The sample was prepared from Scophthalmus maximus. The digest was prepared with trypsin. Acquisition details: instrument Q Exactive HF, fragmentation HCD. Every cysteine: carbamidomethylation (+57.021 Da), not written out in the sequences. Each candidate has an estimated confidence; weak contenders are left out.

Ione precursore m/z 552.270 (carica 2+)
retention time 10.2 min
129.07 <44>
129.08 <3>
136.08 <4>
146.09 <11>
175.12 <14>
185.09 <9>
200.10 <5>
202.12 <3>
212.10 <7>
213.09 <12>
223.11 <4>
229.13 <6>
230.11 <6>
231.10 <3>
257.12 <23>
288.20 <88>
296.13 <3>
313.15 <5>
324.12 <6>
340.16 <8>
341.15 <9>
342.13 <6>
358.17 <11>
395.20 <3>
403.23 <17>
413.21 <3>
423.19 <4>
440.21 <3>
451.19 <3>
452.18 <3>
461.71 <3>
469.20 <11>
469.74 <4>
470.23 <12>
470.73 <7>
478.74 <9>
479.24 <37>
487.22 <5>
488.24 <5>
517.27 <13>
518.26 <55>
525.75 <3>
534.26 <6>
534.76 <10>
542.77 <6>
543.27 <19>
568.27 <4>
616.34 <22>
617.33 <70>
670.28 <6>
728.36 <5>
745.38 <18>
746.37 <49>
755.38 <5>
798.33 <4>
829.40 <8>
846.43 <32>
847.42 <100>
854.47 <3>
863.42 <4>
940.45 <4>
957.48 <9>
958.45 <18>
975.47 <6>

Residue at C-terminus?
Residue: arginine (R).

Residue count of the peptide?
It has 10 residues.

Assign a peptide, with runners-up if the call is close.
1. GAQTEVN[Deamidated]DLR | very strong, 99%

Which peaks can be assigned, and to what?
b2 129.07
y1 175.12
internal AQ 200.10
internal QT-CO 202.12
internal QT-H2O 212.10
internal TE-H2O 213.09
a3 229.13
internal QT 230.11
internal TE 231.10
b3 257.12
y2 288.20
b4-H2O 340.16
b4-NH3 341.15
b4 358.17
y3 403.23
b5-H2O 469.20
y8-H2O(2+) 479.24
b5 487.22
y8(2+) 488.24
y4 518.26
p-H2O(2+) 543.27
b6-H2O 568.27
y5 617.33
y6-H2O 728.36
y6 746.37
b8-H2O 798.33
y7-H2O 829.40
y7 847.42
y8-NH3 958.45
y8 975.47

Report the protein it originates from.
IF rod domain-containing protein (F2P81_011969, A0A6A4ST99), residues 389 to 398 (other genes whose proteins hold it: 2).

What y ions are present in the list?
y1, y2, y3, y4, y5, y6, y7 and y8.

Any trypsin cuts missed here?
No missed cleavages.